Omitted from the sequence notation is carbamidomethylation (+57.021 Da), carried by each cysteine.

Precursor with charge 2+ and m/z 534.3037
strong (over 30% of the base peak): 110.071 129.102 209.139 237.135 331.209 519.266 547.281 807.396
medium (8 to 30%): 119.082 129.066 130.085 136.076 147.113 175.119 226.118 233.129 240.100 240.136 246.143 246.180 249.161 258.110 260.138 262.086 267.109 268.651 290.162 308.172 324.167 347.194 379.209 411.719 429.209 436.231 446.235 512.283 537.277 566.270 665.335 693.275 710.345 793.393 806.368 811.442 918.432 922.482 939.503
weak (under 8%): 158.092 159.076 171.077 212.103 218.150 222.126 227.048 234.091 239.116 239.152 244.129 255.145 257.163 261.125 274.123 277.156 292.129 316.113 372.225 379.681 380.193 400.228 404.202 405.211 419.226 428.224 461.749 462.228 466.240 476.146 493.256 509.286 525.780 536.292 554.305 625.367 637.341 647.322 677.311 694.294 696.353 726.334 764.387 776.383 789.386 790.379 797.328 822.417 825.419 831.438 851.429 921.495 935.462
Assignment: KQWLHEVK [very strong]
Calculated monoisotopic mass: 1066.5924 Da; Mass error: +0.5 ppm; Bond coverage: 7 of 7; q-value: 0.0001; Source protein: Aspartate aminotransferase, mitochondrial (GOT2, P12344); Position in protein: 338-345; Order not shown by the fragments: none
Assignments:
147.113  y1
246.180  y2
512.283  y4
625.367  y5
811.442  y6
939.503  y7
257.163  b2
347.194  b5(2+)
822.417  b6
411.719  b6(2+)
921.495  b7
129.102  y1-H2O
130.085  y1-NH3
922.482  y7-NH3
461.749  y7-NH3(2+)
239.152  b2-H2O
240.136  b2-NH3
110.071  immonium H

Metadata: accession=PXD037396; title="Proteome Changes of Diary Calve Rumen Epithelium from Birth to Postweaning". Source species: Bos taurus. The sample: strain: Holstein; material: rumen epithelium. Digest: trypsin. Acquisition details: instrument Q Exactive HF, fragmentation HCD.